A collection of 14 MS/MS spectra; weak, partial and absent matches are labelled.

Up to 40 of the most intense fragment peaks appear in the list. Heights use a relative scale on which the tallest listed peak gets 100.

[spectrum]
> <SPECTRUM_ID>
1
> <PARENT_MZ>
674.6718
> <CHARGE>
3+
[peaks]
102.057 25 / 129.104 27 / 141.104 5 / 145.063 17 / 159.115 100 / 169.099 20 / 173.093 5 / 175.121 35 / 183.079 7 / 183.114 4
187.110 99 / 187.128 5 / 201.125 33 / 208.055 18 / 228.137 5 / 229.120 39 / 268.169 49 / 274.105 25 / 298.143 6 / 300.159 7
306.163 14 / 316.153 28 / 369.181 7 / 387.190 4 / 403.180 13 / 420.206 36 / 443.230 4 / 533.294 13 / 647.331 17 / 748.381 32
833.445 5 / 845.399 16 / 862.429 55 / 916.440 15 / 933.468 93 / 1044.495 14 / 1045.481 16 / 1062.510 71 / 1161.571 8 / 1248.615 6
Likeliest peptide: [Acetyl]-YAPDGKVSVEANTNINMR as its M+1 isotope
Assignment confidence: near certain
Peak identities: imm. E 102.057 | internal AP-28 141.104 | internal VS-28 159.115 | internal AP 169.099 | y1 175.121 | internal VS 187.110 | internal VE-28 201.125 | internal NI 228.137 | internal VE 229.120 | internal SVE-18 298.143 | internal VEA 300.159 | y2 306.163 | internal SVE 316.153 | internal SVEA 387.190 | y3-17 403.180 | y3 420.206 | internal NTNI 443.230 | y4 533.294 | y5 647.331 | y6 748.381 | y7-17 845.399 | y7 862.429 | y8-17 916.440 | y8 933.468 | y9-18 1044.495 | y9-17 1045.481 | y9 1062.510 | y10 1161.571 | y11 1248.615

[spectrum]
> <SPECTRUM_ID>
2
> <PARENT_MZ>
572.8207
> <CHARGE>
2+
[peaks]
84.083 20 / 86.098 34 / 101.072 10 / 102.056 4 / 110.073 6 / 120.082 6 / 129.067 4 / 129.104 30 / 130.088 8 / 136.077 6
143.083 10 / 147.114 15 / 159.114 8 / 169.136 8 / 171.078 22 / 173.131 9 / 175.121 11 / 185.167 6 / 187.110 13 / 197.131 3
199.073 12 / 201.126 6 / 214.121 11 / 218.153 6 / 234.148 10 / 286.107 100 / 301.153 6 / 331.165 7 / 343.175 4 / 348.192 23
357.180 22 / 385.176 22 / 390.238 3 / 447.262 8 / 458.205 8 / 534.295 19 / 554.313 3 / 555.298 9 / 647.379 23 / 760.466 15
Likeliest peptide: no peptide assigned

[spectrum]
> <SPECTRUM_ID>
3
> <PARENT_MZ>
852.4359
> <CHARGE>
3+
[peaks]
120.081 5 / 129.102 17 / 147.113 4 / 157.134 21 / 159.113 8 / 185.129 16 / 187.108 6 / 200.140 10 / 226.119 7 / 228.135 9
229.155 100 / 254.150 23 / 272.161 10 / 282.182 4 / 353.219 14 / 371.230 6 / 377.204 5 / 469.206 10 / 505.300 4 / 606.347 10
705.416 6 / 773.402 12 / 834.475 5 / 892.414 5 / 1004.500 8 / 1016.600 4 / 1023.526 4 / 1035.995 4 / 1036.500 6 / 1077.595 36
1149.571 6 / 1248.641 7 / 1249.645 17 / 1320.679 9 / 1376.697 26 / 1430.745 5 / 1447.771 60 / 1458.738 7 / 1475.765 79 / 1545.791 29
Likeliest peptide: AISVLGFSSM[Oxidation]PQAGDPFQVTKTEK as its M+1 isotope
Assignment confidence: near certain
Peak identities: imm. F 120.081 | y1-18 129.102 | y1 147.113 | a2 157.134 | b2 185.129 | b3-18 254.150 | b3 272.161 | b4 371.230 | y3 377.204 | internal PQAGD 469.206 | y4 505.300 | y5 606.347 | y6 705.416 | y14^2+ 773.402 | y19^2+ 1035.995 | y19^2+ isotope 1036.500 | y9 1077.595 | y11 1249.645 | y12 1320.679 | y14 1545.791

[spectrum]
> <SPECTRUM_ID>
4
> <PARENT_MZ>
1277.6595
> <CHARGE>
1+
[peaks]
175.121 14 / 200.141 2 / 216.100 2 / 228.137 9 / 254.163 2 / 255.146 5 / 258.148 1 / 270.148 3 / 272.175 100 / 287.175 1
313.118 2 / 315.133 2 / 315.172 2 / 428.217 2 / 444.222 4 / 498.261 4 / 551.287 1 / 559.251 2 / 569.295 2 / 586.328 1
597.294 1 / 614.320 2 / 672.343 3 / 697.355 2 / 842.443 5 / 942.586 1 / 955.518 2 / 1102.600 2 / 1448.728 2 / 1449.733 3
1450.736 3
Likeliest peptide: [Acetyl]-MFLGILDGDPR as its M+2 isotope
Assignment confidence: near certain
Peak identities: y1 175.121 | y2-18 254.163 | y2 272.175 | y4 444.222 | y5 559.251 | y6 672.343 | y8 842.443 | y9 955.518 | y10 1102.600

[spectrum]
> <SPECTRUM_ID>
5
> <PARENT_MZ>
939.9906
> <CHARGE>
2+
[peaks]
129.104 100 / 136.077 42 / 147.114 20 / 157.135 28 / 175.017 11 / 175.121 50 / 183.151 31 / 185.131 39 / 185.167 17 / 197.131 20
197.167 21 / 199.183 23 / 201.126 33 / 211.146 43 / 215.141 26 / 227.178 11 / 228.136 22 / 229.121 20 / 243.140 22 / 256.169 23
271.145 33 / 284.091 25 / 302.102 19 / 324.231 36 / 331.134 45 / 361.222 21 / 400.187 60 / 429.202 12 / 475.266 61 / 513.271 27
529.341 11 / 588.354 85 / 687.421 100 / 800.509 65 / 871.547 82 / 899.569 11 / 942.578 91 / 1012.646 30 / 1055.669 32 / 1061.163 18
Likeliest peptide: none found

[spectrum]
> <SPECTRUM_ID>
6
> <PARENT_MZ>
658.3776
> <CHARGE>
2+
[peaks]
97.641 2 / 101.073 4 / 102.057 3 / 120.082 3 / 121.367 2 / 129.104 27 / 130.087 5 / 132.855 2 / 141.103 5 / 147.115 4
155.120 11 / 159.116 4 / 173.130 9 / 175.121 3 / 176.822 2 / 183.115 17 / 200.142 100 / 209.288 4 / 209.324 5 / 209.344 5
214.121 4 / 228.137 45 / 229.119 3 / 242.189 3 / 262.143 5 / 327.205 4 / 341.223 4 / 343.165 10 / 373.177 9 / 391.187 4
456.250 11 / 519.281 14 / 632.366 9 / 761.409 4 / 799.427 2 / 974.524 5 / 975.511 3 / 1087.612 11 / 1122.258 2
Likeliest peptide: [Acetyl]-KGITLESLGIDK
Assignment confidence: very likely
Peak identities: imm. E 102.057 | y1-18 129.104 | y1-17 130.087 | y1 147.115 | a2 200.142 | b2 228.137 | internal ID 229.119 | y2 262.143 | b3 341.223 | y6 632.366 | y7 761.409

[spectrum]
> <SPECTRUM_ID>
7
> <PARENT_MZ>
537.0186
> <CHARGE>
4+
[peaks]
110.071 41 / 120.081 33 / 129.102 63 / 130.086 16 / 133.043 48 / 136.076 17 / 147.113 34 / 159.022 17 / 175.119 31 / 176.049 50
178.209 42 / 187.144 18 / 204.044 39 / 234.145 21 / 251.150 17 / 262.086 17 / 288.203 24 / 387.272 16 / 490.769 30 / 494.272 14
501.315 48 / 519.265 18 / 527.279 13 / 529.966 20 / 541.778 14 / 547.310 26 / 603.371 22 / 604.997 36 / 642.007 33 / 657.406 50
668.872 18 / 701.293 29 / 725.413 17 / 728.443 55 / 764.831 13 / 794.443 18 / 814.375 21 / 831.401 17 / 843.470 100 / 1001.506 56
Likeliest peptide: [Acetyl]-C[Carbamidomethyl]EPEHIKDLHDAGVNVIR as its M+1 isotope
Assignment confidence: near certain
Peak identities: imm. H 110.071 | imm. C(cam) 133.043 | y1 175.119 | internal HI 251.150 | y2 288.203 | y3 387.272 | y9^2+ 490.769 | internal HIKD 494.272 | y4 501.315 | y10^2+ 547.310 | y16^3+ 604.997 | y6 657.406 | y12^2+ 668.872 | y13^2+ 725.413 | y7 728.443 | y8 843.470

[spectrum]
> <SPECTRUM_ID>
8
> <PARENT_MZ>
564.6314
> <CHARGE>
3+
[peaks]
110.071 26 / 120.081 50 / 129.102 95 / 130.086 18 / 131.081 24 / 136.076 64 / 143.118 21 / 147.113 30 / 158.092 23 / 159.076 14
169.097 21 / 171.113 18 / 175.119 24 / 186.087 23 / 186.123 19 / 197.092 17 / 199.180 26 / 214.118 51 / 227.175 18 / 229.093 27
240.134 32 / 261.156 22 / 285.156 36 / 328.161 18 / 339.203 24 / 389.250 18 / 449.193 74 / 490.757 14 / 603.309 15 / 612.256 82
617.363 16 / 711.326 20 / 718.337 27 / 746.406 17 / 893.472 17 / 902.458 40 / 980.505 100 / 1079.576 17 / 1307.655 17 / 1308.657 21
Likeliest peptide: VNAVNNVSFEVEKNK as its M+1 isotope
Assignment confidence: very likely
Peak identities: imm. F 120.081 | y1-18 129.102 | y1-17 130.086 | y2^2+ 131.081 | y1 147.113 | a2 186.123 | b2-17 197.092 | b2 214.118 | y2 261.156 | b3 285.156 | internal VNN 328.161 | y3 389.250 | y8^2+ 490.757 | y5 617.363 | y6 746.406 | y7 893.472 | y8 980.505 | y9 1079.576 | y11 1307.655 | y11 isotope 1308.657

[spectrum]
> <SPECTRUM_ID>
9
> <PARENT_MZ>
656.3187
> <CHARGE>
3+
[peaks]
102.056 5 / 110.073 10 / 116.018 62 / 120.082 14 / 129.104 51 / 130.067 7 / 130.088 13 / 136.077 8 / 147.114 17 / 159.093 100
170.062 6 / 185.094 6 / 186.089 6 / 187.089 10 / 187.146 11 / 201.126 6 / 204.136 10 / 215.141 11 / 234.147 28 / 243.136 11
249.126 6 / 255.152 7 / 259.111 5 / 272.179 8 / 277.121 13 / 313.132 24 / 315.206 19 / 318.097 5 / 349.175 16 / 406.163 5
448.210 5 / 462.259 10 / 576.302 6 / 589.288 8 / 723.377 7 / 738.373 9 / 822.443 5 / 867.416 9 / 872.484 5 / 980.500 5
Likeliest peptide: no confident match

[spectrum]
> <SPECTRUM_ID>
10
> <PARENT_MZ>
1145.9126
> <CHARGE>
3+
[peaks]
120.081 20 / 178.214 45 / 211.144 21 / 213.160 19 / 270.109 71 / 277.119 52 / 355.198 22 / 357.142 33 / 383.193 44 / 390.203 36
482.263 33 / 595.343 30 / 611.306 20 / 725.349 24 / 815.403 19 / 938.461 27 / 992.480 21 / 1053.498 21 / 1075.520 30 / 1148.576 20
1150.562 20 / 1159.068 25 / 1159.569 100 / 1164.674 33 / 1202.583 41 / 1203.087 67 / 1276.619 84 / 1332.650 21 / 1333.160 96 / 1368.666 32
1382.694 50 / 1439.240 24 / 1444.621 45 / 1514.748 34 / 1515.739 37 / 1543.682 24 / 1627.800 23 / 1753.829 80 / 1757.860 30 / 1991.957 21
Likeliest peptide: unknown

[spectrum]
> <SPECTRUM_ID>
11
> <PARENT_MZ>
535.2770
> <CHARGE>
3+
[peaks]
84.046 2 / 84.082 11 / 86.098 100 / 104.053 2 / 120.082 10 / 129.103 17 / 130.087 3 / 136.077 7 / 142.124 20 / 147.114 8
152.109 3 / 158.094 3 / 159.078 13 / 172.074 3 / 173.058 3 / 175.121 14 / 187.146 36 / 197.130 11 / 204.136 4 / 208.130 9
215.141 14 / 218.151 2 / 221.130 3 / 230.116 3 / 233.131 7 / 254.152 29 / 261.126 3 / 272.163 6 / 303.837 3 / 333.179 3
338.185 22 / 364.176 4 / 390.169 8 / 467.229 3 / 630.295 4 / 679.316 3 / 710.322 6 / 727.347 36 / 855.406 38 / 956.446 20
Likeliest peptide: no reliable match

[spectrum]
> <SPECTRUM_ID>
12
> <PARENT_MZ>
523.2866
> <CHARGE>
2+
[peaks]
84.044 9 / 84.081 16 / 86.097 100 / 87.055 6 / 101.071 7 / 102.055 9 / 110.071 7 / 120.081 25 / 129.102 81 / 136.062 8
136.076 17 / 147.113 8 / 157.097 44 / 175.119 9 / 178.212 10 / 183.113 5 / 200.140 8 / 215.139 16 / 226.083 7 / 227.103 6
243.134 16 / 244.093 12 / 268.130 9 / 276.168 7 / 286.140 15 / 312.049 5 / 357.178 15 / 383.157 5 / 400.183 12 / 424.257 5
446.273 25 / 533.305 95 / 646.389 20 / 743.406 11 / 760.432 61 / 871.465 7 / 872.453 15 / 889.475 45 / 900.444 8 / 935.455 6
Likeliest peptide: [Acetyl]-LENISGLTR as its M+1 isotope
Assignment confidence: very likely
Peak identities: imm. E-18 84.044 | imm. L/I 86.097 | imm. N 87.055 | imm. E 102.055 | y1 175.119 | internal LT 215.139 | internal EN-18 226.083 | internal EN 244.093 | y2 276.168 | internal ENI 357.178 | y4 446.273 | y5 533.305 | y6 646.389 | y7-17 743.406 | y7 760.432 | y8-18 871.465 | y8-17 872.453 | y8 889.475

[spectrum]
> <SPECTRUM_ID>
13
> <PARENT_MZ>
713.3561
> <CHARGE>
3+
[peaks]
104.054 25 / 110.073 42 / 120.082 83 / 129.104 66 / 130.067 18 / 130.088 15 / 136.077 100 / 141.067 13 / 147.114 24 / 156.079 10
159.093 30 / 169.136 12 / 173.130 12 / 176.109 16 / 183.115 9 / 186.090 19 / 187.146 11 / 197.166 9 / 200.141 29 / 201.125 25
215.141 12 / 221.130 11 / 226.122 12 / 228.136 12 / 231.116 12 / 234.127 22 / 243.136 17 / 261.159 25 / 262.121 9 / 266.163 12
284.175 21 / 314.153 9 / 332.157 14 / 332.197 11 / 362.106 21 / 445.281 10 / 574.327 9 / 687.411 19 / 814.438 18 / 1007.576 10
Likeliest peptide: none found

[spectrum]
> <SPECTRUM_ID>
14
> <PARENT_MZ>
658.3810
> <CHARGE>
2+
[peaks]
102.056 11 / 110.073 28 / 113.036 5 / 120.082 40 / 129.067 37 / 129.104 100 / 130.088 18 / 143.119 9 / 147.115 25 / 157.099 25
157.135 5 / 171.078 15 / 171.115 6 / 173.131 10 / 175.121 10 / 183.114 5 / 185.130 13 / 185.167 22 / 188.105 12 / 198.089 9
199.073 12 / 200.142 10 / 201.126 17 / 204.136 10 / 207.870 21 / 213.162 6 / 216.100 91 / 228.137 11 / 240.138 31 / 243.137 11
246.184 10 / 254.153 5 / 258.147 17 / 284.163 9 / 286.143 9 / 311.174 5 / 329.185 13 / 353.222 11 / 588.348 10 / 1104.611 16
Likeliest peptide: none found

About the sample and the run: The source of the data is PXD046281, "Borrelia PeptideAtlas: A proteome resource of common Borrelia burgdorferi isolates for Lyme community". The sample was taken from Borreliella burgdorferi.